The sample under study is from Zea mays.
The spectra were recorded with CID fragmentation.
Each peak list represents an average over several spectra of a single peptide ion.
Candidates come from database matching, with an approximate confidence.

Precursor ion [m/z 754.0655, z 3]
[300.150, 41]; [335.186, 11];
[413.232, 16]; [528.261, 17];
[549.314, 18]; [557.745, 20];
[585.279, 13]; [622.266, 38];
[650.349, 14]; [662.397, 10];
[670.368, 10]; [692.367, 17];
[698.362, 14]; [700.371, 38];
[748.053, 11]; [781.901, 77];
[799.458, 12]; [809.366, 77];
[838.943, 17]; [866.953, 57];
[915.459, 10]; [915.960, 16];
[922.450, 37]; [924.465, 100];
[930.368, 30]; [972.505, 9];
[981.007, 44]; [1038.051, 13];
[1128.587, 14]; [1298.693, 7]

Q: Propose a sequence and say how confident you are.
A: GELLDGLYTGINSQHITLTSK
Conf.: very strong, 99%

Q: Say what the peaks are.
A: 335.186 -> y3 | 549.314 -> y5 | 662.397 -> y6 | 799.458 -> y7 | 1128.587 -> y10 | 1298.693 -> y12 | 700.371 -> y13^2+ | 781.901 -> y14^2+ | 866.953 -> y16^2+ | 924.465 -> y17^2+ | 981.007 -> y18^2+ | 300.150 -> b3 | 413.232 -> b4 | 528.261 -> b5 | 585.279 -> b6 | 698.362 -> b7 | 915.459 -> y17-H2O^2+ | 915.960 -> y17-NH3^2+ | 972.505 -> y18-NH3^2+ | 670.368 -> a7 | 748.053 -> p-H2O^3+